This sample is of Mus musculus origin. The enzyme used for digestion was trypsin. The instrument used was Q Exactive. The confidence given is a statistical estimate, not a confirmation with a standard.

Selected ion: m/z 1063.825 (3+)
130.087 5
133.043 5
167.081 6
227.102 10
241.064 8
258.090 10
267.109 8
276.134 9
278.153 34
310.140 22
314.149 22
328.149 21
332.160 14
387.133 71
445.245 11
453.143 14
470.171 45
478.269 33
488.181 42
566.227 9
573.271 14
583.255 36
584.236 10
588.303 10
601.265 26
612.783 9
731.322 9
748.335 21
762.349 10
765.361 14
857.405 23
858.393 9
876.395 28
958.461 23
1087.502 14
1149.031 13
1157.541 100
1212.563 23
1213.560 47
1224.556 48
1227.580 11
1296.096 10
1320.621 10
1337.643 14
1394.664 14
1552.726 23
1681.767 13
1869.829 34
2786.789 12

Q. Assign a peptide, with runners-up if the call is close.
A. C[+57.0215]PETLFQPSFIGMESAGIHETTYN[+0.9840]SIMK
Conf.: probable, 95%

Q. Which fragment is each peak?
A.
- y2, 278.153
- y4, 478.269
- y7, 857.405
- y8, 958.461
- y9, 1087.502
- y10, 1224.556
- y10(2+), 612.783
- y11, 1337.643
- y12, 1394.664
- y14, 1552.726
- y15, 1681.767
- y17, 1869.829
- y21(2+), 1157.541
- b2, 258.090
- b3, 387.133
- b4, 488.181
- b5, 601.265
- b6, 748.335
- b7, 876.395
- b11, 1320.621
- y1-NH3, 130.087
- y21-NH3(2+), 1149.031
- y22-H2O(2+), 1212.563
- b4-H2O, 470.171
- b5-H2O, 583.255
- b7-H2O, 858.393
- a1, 133.043
- a5, 573.271
- internal PE, 227.102
- internal HE, 267.109
- internal FQ, 276.134
- internal PET-H2O, 310.140
- internal PSF-H2O, 314.149
- internal PET, 328.149
- internal PSF, 332.160
- internal PSFI, 445.245
- internal PETLF, 588.303

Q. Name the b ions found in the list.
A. b2, b3, b4, b5, b6, b7 and b11.